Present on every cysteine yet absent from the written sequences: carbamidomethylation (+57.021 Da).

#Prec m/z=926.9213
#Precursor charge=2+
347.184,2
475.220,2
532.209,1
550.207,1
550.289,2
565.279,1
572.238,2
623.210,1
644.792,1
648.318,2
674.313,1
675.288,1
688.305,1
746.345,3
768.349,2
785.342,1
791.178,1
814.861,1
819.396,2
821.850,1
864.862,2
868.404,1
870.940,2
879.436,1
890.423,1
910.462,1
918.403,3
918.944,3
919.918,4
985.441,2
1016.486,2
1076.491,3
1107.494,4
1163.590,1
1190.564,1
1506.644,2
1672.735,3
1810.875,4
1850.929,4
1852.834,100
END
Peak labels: 648.318 [y6+] | 1107.494 [y10+] | 475.220 [b3+] | 746.345 [b6+] | 1076.491 [b9+] | 1506.644 [b13+] | 572.238 [b4-H2O+] | 785.342 [b7-H2O+] | 644.792 [b11-H2O++] | 918.403 [parent-NH3++] | 1852.834 [parent+]
Shortlist:
- K(hib)MEDGVGCLETAEEAK (uncertain)
Observed mass: 1851.828 Da

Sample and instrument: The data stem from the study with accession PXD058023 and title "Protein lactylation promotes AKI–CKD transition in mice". Organism of origin: Mus musculus. Sample conditions: material: kidney. Protease: trypsin. Acquired on timsTOF Pro. These are deconvoluted peaks, so an ion of higher charge, the precursor included, can appear at its 1+ m/z.